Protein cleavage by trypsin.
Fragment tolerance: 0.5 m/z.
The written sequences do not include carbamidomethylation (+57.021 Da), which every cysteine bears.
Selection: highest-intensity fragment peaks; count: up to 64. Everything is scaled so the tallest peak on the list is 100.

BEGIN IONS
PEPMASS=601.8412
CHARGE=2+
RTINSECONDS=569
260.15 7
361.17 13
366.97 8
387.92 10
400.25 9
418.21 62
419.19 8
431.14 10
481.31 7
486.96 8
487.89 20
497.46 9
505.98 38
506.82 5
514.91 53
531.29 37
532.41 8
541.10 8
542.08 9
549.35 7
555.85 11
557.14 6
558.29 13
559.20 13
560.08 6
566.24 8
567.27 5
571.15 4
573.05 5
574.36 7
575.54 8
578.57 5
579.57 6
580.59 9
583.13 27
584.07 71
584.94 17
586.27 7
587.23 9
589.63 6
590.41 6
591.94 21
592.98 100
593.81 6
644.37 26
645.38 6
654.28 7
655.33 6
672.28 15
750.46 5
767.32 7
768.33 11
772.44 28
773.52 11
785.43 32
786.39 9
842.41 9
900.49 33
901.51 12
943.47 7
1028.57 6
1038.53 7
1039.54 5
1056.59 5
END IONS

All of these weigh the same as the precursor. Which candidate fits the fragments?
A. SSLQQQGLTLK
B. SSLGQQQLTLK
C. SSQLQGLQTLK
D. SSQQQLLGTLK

Answer: D
Count the b and y ions that match: 10 for A, 8 for B, 9 for C and 17 for D.

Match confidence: 99%
Assigned peaks: y_2 at 260.15; y_3 at 361.17; y_4-18 at 400.25; y_4 at 418.21; y_4 13C at 419.19; b_4 at 431.14; y_9-18(2+) at 505.98; y_9(2+) at 514.91; y_5 at 531.29; y_5 13C at 532.41; b_5-18 at 541.10; b_5-17 at 542.08; y_10(2+) at 558.29; b_5 at 559.20; b_5 13C at 560.08; prec-18(2+) at 592.98; y_6 at 644.37; y_6 13C at 645.38; b_6-18 at 654.28; b_6 at 672.28; b_7-18 at 767.32; b_7-17 at 768.33; y_7 at 772.44; y_7 13C at 773.52; b_7 at 785.43; b_7 13C at 786.39; b_8 at 842.41; y_8 at 900.49; y_8 13C at 901.51; b_9 at 943.47; b_10-18 at 1038.53; b_10 at 1056.59